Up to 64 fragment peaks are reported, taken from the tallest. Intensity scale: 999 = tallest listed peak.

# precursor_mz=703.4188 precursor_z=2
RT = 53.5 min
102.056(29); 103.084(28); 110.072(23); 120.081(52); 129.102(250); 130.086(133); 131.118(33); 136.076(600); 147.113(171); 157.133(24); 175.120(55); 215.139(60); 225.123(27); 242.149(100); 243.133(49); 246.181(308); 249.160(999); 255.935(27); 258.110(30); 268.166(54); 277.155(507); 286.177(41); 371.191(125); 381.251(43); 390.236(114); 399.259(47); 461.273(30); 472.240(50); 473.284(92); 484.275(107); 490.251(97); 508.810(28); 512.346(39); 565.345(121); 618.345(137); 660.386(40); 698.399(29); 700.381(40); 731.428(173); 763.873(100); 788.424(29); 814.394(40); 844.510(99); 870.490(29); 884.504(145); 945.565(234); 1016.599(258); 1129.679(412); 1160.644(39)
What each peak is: 249.160 [a2], 136.076 [imm. Y], 277.155 [b2], 1129.679 [y10], 246.181 [y2], 1016.599 [y9], 129.102 [y1-H2O], 945.565 [y8], 731.428 [y6], 147.113 [y1], 618.345 [y5], 130.086 [y1-NH3], 565.345 [y10++], 390.236 [b3], 844.510 [y7], 490.251 [y4], 473.284 [y8++], 215.139 [internal TL], 268.166 [internal LAT-H2O], 472.240 [y4-H2O], 399.259 [internal ILAT], 286.177 [internal LAT], 1160.644 [b10], 461.273 [b4], 102.056 [imm. E]
Matches:
* YILATLLKEDVK: 0.99
Formula: C66H112N14O19; Calculated mass: 1404.8228 Da; Explained intensity: 80%; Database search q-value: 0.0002; Residues the ladder does not order: Y1-I2, E9-D10

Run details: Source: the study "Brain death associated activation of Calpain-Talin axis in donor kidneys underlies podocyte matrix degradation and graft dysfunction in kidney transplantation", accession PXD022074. The sample derives from Homo sapiens. Sample details: run type: fraction series; material: kidney cortex biopsy, pooled; fraction: gel slice 11. Digestion was done with trypsin. Spectrometer: Q Exactive HF.